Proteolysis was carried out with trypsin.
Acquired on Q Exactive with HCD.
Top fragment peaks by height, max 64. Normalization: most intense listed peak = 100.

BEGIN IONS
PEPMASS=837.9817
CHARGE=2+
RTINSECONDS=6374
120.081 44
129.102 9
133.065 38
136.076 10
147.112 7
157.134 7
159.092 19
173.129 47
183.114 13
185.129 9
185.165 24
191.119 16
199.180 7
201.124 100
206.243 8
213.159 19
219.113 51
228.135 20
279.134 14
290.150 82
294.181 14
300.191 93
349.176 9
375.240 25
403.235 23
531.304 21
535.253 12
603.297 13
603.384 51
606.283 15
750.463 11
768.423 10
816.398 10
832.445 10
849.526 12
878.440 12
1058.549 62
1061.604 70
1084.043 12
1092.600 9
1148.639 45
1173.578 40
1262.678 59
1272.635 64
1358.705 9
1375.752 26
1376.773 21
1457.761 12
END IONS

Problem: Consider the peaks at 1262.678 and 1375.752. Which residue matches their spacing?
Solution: Taking the difference yields 113.074, in agreement with leucine or isoleucine (L/I), residue mass 113.084.

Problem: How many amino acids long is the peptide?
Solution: Residue count: 15.

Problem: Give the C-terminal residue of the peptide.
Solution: Lysine [K].

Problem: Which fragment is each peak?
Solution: 201.124 = b2+, 300.191 = b3+, 1061.604 = y9+, 1262.678 = y11+, 603.384 = y5+, 173.129 = a2+, 1148.639 = y10+, 120.081 = Imm-F, 1375.752 = y12+, 185.165 = int(VI-CO), 531.304 = y9++, 228.135 = int(IN), 213.159 = int(VI), 294.181 = y2+, 183.114 = b2-H2O+, 849.526 = y7+, 750.463 = y6+, 129.102 = y1-H2O+, 147.112 = y1+

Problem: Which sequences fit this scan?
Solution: TVVINSPDVFPVIFK
Certainty: confident

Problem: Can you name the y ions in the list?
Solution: y1, y2, y5, y6, y7, y9, y10, y11 and y12.

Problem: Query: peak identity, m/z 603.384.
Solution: The ion y5+ accounts for m/z 603.384: the last 5 residues (PVIFK), charge 1+.

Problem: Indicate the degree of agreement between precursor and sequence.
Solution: The deviation from the calculated m/z of 837.9769 is +5.7 ppm.